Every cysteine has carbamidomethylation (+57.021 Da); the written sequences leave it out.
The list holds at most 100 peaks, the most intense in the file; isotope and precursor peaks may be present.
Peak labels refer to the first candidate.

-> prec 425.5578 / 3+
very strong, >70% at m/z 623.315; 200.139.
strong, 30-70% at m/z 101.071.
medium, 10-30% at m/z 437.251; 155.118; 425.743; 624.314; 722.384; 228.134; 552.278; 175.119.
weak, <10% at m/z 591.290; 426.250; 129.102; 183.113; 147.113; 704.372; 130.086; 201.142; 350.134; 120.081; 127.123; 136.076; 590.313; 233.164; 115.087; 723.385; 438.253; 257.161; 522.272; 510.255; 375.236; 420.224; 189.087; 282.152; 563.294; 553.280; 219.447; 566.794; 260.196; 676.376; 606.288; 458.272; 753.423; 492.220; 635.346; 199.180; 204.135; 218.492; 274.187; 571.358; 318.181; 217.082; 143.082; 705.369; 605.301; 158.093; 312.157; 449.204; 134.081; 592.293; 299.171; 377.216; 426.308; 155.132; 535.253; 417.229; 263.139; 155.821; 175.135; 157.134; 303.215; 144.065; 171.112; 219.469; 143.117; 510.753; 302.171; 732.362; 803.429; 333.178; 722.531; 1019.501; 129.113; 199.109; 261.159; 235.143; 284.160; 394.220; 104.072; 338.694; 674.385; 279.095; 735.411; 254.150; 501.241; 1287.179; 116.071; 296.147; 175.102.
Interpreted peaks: {"147.113": "y1", "303.215": "y2", "674.385": "y5", "803.429": "y6", "1019.501": "y8", "510.255": "y8^2", "566.794": "y9^2", "143.082": "b2", "129.102": "y1-H2O", "130.086": "y1-NH3", "501.241": "y8-H2O^2", "115.087": "a2", "129.113": "Imm-R", "510.753": "y8^2 13C"}
Possible sequences:
1. AALSEEELERK (probable)
PTMs: none; Formula: C53H91N15O21; Monoisotopic mass: 1273.6514 Da; Mass error: +0.1 ppm; Backbone bonds with an ion: 6 of 10; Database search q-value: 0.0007; Residues whose order the peaks leave open: S4-E5, E7-E9

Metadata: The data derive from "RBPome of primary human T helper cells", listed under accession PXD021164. This one is from Homo sapiens. Recorded for this sample: material: induced regulatory CD4+ T cells; treatment: UV crosslinking; extract: oligo-dT RNA interactome capture eluate, RNase treated. Proteins were subjected to digestion with trypsin. For these measurements the instrument was Q Exactive HF and fragmentation was done by HCD.